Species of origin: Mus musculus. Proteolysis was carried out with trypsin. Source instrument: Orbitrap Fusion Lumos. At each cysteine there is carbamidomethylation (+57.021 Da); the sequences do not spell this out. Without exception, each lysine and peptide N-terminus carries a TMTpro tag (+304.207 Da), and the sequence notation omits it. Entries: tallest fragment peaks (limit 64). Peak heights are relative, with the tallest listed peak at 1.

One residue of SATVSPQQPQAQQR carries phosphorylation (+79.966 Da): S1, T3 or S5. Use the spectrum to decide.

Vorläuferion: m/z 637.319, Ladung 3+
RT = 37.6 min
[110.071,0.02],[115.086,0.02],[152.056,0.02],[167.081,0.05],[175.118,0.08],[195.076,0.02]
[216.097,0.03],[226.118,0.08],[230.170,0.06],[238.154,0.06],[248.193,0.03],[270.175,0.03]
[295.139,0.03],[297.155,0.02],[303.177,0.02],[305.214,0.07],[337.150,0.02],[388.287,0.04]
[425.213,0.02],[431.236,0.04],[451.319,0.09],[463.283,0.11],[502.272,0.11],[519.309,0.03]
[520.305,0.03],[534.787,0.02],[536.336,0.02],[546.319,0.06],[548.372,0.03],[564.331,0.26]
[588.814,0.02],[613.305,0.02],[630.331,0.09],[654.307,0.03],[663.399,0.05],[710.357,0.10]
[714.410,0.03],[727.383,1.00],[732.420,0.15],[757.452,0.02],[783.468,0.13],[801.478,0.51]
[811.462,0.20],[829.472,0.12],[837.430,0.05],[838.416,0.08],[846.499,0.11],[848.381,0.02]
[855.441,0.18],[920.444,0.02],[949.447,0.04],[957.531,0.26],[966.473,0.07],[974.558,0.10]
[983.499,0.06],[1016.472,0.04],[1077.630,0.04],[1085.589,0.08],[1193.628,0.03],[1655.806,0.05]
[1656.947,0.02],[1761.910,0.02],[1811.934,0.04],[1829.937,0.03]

Putting the modification on S5 matches b3 at 564.331 and b4 at 663.399; putting it on T3 does not. b2 at 463.283, b3 at 564.331 and b4 at 663.399: consistent with S5, not with S1. So it is S5: SATVS[Phospho]PQQPQAQQR.

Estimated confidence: 99%
Annotated peaks: 175.12 [y1], 303.18 [y2], 431.24 [y3], 502.27 [y4], 630.33 [y5], 727.38 [y6], 855.44 [y7], 983.50 [y8], 463.28 [b2], 564.33 [b3], 663.40 [b4], 613.31 [y5-NH3], 710.36 [y6-NH3], 838.42 [y7-NH3], 966.47 [y8-NH3], 546.32 [b3-H2O], 732.42 [b5-H3PO4], 829.47 [b6-H3PO4], 957.53 [b7-H3PO4], 1085.59 [b8-H3PO4], 536.34 [a3], 226.12 [int. PQ], 297.16 [int. PQA], 425.21 [int. QPQA], 305.21 [whole tag]